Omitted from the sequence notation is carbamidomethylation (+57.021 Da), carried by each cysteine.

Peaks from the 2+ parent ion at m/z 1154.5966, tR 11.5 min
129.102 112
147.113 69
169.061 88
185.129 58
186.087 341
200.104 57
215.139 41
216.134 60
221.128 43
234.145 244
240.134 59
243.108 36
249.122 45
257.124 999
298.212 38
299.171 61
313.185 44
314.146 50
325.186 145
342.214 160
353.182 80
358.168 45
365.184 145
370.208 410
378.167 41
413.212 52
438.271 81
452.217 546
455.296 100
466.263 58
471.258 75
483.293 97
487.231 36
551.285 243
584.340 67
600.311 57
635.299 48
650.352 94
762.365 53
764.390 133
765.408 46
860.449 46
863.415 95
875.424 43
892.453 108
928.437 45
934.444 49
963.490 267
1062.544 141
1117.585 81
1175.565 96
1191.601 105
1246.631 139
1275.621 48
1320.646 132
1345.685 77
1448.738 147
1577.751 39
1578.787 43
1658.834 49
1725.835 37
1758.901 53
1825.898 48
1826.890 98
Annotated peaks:
y1-H2O 129.102
y1 147.113
b2-NH3 169.061
internal-AL 185.129
b2 186.087
internal-QA 200.104
internal-IT 215.139
y2-H2O 216.134
internal-TF-CO 221.128
y2 234.145
internal-QN 243.108
internal-TF 249.122
b3 257.124
internal-ALI 298.212
internal-VAQ 299.171
internal-QAL 313.185
internal-AQN 314.146
a4 342.214
b4-NH3 353.182
y3 365.184
b4 370.208
internal-TFE 378.167
internal-VAQN 413.212
y4 452.217
a5 455.296
b5-NH3 466.263
b5 483.293
y5 551.285
b6 584.340
y6 650.352
y7 764.390
b8 860.449
y8-NH3 875.424
y8 892.453
y9 963.490
b10 1117.585
y11 1191.601
b11 1246.631
y12 1320.646
b12 1345.685
y13 1448.738
b15 1658.834
y16 1825.898
y16 M+1 1826.890
Possible identities:
1. GQALITFEKEEVAQNVVSMSK (99%)
PTMs: none; Chemical formula: C100H166N26O34S; Calculated monoisotopic mass: 2307.1780 Da; Share of listed intensity explained: 82%; Neutral mass: 2307.179 Da; Order not shown by the fragments: G1-Q2, F7-E8

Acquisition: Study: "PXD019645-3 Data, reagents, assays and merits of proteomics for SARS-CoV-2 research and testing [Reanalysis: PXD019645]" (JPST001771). Experimental condition: material: cells. Digest: trypsin. Analysis was carried out on Orbitrap Fusion Lumos.